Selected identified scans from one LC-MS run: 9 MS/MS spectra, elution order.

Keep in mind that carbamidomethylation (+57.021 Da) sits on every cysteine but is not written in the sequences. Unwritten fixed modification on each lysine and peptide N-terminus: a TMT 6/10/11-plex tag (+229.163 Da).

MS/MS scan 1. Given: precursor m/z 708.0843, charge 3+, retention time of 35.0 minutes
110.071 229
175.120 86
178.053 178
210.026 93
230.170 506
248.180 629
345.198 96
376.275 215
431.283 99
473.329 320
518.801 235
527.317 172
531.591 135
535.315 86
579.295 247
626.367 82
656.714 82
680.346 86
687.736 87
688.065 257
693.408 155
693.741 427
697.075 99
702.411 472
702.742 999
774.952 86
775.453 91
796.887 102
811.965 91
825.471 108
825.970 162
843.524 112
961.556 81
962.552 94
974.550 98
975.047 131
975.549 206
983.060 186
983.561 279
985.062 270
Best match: SRTPSLPTPPTREPK
Estimated confidence: good, 90%
PTMs: only the fixed ones
Cleavages seen: 5 of 14
Stretches of unproven order: S1-T3, P4-L6, P7-T8, P9-E13
What each peak is:
110.071 229 unknown
175.120 86 unknown
178.053 178 unknown
210.026 93 unknown
230.170 506 cleaved tag
248.180 629 unknown
345.198 96 unknown
376.275 215 y1
431.283 99 unknown
473.329 320 y2
518.801 235 y7-NH3++
527.317 172 y7++
531.591 135 unknown
535.315 86 b8++
579.295 247 unknown
626.367 82 y9++
656.714 82 unknown
680.346 86 unknown
687.736 87 unknown
688.065 257 unknown
693.408 155 unknown
693.741 427 unknown
697.075 99 unknown
702.411 472 parent-NH3+++
702.742 999 parent-NH3+++ M+1
774.952 86 y12++
775.453 91 y12++ M+1
796.887 102 unknown
811.965 91 unknown
825.471 108 b13++
825.970 162 b13++ M+1
843.524 112 unknown
961.556 81 unknown
962.552 94 unknown
974.550 98 unknown
975.047 131 unknown
975.549 206 unknown
983.060 186 unknown
983.561 279 unknown
985.062 270 unknown

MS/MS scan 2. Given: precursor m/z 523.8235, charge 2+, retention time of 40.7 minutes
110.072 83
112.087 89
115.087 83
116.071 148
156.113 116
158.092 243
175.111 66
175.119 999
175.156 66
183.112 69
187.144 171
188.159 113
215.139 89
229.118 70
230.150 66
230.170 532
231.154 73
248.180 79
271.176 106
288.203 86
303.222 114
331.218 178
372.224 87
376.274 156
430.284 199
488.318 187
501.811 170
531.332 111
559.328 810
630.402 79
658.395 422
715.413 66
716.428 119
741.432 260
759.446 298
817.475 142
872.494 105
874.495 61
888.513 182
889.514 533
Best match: TVEVTLR
Estimated confidence: firm, 99%
PTMs: only the fixed ones
Cleavages seen: 6 of 6
Stretches of unproven order: none
What each peak is:
110.072 83 unknown
112.087 89 imm(R-NH3)
115.087 83 unknown
116.071 148 unknown
156.113 116 unknown
158.092 243 y1-NH3
175.111 66 unknown
175.119 999 y1
175.156 66 unknown
183.112 69 unknown
187.144 171 internal TL-CO
188.159 113 unknown
215.139 89 internal TL
229.118 70 internal VE
230.150 66 unknown
230.170 532 cleaved tag
231.154 73 unknown
248.180 79 unknown
271.176 106 y2-NH3
288.203 86 y2
303.222 114 a1
331.218 178 b1
372.224 87 y3-NH3
376.274 156 unknown
430.284 199 b2
488.318 187 y4
501.811 170 unknown
531.332 111 a3
559.328 810 b3
630.402 79 a4
658.395 422 b4
715.413 66 unknown
716.428 119 y6
741.432 260 b5-H2O
759.446 298 b5
817.475 142 unknown
872.494 105 unknown
874.495 61 unknown
888.513 182 unknown
889.514 533 unknown

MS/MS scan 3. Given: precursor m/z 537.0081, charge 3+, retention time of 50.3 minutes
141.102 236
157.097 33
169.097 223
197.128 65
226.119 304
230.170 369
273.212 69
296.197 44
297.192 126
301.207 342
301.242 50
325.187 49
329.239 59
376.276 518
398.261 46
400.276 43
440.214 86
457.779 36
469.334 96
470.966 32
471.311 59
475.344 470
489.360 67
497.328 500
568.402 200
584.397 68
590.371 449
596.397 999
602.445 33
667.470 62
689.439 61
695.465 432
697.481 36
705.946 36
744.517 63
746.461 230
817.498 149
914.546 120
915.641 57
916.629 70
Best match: APVVVPAGVDVK
Estimated confidence: firm, 99%
PTMs: only the fixed ones
Cleavages seen: 11 of 11
Stretches of unproven order: none
What each peak is:
141.102 236 internal PA-CO
157.097 33 internal GV
169.097 223 internal PA
197.128 65 internal PV
226.119 304 internal PAG
230.170 369 cleaved tag
273.212 69 a1
296.197 44 internal PVV
297.192 126 unknown
301.207 342 b1
301.242 50 unknown
325.187 49 internal VPAG
329.239 59 unknown
376.276 518 y1
398.261 46 b2
400.276 43 unknown
440.214 86 internal PAGVD
457.779 36 y7++
469.334 96 a3
470.966 32 unknown
471.311 59 unknown
475.344 470 y2
489.360 67 unknown
497.328 500 b3
568.402 200 a4
584.397 68 unknown
590.371 449 y3
596.397 999 b4
602.445 33 unknown
667.470 62 a5
689.439 61 y4
695.465 432 b5
697.481 36 unknown
705.946 36 unknown
744.517 63 unknown
746.461 230 y5
817.498 149 y6
914.546 120 y7
915.641 57 unknown
916.629 70 unknown

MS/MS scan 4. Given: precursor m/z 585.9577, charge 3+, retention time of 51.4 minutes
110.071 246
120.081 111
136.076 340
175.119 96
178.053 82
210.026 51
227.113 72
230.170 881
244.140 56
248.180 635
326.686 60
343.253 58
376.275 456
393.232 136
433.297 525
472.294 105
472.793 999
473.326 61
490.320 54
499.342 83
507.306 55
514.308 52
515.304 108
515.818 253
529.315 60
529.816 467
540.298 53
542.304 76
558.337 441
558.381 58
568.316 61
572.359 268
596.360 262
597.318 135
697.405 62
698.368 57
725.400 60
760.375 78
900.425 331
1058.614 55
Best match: YFGTSDMEYGK
Estimated confidence: firm, 99%
PTMs: only the fixed ones
Cleavages seen: 9 of 10
Stretches of unproven order: S5-D6
What each peak is:
110.071 246 unknown
120.081 111 imm(F)
136.076 340 imm(Y)
175.119 96 unknown
178.053 82 unknown
210.026 51 unknown
227.113 72 unknown
230.170 881 cleaved tag
244.140 56 unknown
248.180 635 unknown
326.686 60 unknown
343.253 58 unknown
376.275 456 y1
393.232 136 b1
433.297 525 y2
472.294 105 unknown
472.793 999 unknown
473.326 61 unknown
490.320 54 unknown
499.342 83 unknown
507.306 55 unknown
514.308 52 unknown
515.304 108 unknown
515.818 253 unknown
529.315 60 unknown
529.816 467 unknown
540.298 53 b2
542.304 76 unknown
558.337 441 unknown
558.381 58 unknown
568.316 61 unknown
572.359 268 unknown
596.360 262 y3
597.318 135 b3
697.405 62 unknown
698.368 57 b4
725.400 60 y4
760.375 78 unknown
900.425 331 b6
1058.614 55 unknown

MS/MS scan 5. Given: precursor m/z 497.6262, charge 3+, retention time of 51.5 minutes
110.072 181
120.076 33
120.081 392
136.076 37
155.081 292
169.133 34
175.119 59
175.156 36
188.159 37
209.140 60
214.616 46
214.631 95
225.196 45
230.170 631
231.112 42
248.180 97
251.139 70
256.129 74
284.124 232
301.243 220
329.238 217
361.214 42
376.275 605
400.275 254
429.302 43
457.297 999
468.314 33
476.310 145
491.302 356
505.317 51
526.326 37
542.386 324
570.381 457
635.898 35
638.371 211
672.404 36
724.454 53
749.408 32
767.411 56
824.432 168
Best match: VAGIPGEFDK
Estimated confidence: firm, 99%
PTMs: only the fixed ones
Cleavages seen: 9 of 9
Stretches of unproven order: none
What each peak is:
110.072 181 unknown
120.076 33 unknown
120.081 392 imm(F)
136.076 37 unknown
155.081 292 internal PG
169.133 34 unknown
175.119 59 unknown
175.156 36 unknown
188.159 37 unknown
209.140 60 unknown
214.616 46 unknown
214.631 95 unknown
225.196 45 unknown
230.170 631 cleaved tag
231.112 42 unknown
248.180 97 unknown
251.139 70 unknown
256.129 74 unknown
284.124 232 internal PGE
301.243 220 a1
329.238 217 b1
361.214 42 unknown
376.275 605 y1
400.275 254 b2
429.302 43 a3
457.297 999 b3
468.314 33 unknown
476.310 145 unknown
491.302 356 y2
505.317 51 unknown
526.326 37 unknown
542.386 324 a4
570.381 457 b4
635.898 35 unknown
638.371 211 y3
672.404 36 unknown
724.454 53 b6
749.408 32 y4-H2O
767.411 56 y4
824.432 168 y5

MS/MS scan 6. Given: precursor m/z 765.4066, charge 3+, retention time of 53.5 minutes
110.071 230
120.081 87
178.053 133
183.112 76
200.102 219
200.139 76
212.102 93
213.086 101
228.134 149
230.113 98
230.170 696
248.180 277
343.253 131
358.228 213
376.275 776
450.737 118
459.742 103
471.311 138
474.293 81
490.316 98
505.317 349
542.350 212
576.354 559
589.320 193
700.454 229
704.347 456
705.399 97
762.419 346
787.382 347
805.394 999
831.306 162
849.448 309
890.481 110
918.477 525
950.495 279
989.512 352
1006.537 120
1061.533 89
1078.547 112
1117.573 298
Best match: LMDDTIAQVQTSGEAEK
Estimated confidence: firm, 99%
PTMs: only the fixed ones
Cleavages seen: 16 of 16
Stretches of unproven order: none
What each peak is:
110.071 230 unknown
120.081 87 unknown
178.053 133 unknown
183.112 76 unknown
200.102 219 internal AQ
200.139 76 internal QV-CO
212.102 93 internal QT-H2O
213.086 101 unknown
228.134 149 internal QV
230.113 98 internal QT
230.170 696 cleaved tag
248.180 277 unknown
343.253 131 b1
358.228 213 unknown
376.275 776 y1
450.737 118 unknown
459.742 103 unknown
471.311 138 unknown
474.293 81 b2
490.316 98 unknown
505.317 349 y2
542.350 212 unknown
576.354 559 y3
589.320 193 b3
700.454 229 unknown
704.347 456 b4
705.399 97 y4
762.419 346 y5
787.382 347 b5-H2O
805.394 999 b5
831.306 162 unknown
849.448 309 y6
890.481 110 a6
918.477 525 b6
950.495 279 y7
989.512 352 b7
1006.537 120 unknown
1061.533 89 y8-NH3
1078.547 112 y8
1117.573 298 b8

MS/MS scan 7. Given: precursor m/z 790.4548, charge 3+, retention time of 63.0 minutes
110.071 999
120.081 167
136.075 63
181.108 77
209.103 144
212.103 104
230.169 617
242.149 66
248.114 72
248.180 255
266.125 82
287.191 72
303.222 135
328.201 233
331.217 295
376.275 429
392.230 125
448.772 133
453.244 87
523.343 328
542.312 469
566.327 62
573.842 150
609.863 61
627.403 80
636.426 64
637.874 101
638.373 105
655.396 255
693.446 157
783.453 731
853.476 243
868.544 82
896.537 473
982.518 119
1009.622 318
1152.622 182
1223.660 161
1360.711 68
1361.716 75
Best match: TPNIQIIHAGLECGLFK
Estimated confidence: firm, 99%
PTMs: only the fixed ones
Cleavages seen: 15 of 16
Stretches of unproven order: P2-N3
What each peak is:
110.071 999 imm(H)
120.081 167 imm(F)
136.075 63 unknown
181.108 77 internal HA-CO
209.103 144 internal HA
212.103 104 internal PN
230.169 617 cleaved tag
242.149 66 internal IQ
248.114 72 unknown
248.180 255 unknown
266.125 82 internal HAG
287.191 72 unknown
303.222 135 a1
328.201 233 unknown
331.217 295 b1
376.275 429 y1
392.230 125 unknown
448.772 133 unknown
453.244 87 internal PNIQ
523.343 328 y2
542.312 469 b3
566.327 62 internal PNIQI
573.842 150 b8++
609.863 61 unknown
627.403 80 a4
636.426 64 y3
637.874 101 b10++
638.373 105 b4-NH3
655.396 255 b4
693.446 157 y4
783.453 731 b5
853.476 243 y5
868.544 82 a6
896.537 473 b6
982.518 119 y6
1009.622 318 b7
1152.622 182 y8
1223.660 161 y9
1360.711 68 y10
1361.716 75 y10 M+1

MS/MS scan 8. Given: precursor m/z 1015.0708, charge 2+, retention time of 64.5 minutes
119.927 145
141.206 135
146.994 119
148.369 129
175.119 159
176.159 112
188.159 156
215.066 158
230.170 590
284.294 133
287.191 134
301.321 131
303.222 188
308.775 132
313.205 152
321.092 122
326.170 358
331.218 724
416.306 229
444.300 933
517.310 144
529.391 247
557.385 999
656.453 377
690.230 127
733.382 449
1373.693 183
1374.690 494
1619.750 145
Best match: TILVPIDISDSELTQR
Estimated confidence: good, 90%
PTMs: only the fixed ones
Cleavages seen: 7 of 15
Stretches of unproven order: P5-D10, S11-E12, L13-Q15
What each peak is:
119.927 145 unknown
141.206 135 unknown
146.994 119 unknown
148.369 129 unknown
175.119 159 y1
176.159 112 unknown
188.159 156 unknown
215.066 158 unknown
230.170 590 cleaved tag
284.294 133 unknown
287.191 134 unknown
301.321 131 unknown
303.222 188 a1
308.775 132 unknown
313.205 152 unknown
321.092 122 unknown
326.170 358 internal PID
331.218 724 b1
416.306 229 a2
444.300 933 b2
517.310 144 y4
529.391 247 a3
557.385 999 b3
656.453 377 b4
690.230 127 unknown
733.382 449 y6
1373.693 183 y12
1374.690 494 unknown
1619.750 145 unknown

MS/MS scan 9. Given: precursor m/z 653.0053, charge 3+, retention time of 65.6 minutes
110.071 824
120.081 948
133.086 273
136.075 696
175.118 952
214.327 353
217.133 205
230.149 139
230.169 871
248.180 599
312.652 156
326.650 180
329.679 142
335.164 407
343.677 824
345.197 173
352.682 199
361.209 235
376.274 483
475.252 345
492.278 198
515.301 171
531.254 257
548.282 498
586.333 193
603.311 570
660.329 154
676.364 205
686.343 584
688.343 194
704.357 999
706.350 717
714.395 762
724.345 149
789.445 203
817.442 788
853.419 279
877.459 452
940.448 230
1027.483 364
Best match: MNQTLLSSFGTPFER
Estimated confidence: firm, 99%
PTMs: only the fixed ones
Cleavages seen: 11 of 14
Stretches of unproven order: G10-T11, P12-E14
What each peak is:
110.071 824 unknown
120.081 948 imm(F)
133.086 273 unknown
136.075 696 unknown
175.118 952 y1
214.327 353 unknown
217.133 205 unknown
230.149 139 unknown
230.169 871 cleaved tag
248.180 599 unknown
312.652 156 unknown
326.650 180 unknown
329.679 142 unknown
335.164 407 unknown
343.677 824 unknown
345.197 173 unknown
352.682 199 unknown
361.209 235 b1
376.274 483 unknown
475.252 345 b2
492.278 198 unknown
515.301 171 unknown
531.254 257 y4-NH3
548.282 498 y4
586.333 193 unknown
603.311 570 b3
660.329 154 unknown
676.364 205 a4
686.343 584 b4-H2O
688.343 194 y6-H2O
704.357 999 b4
706.350 717 y6
714.395 762 unknown
724.345 149 unknown
789.445 203 a5
817.442 788 b5
853.419 279 y7
877.459 452 unknown
940.448 230 y8
1027.483 364 y9

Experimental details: Proteins were subjected to digestion with trypsin.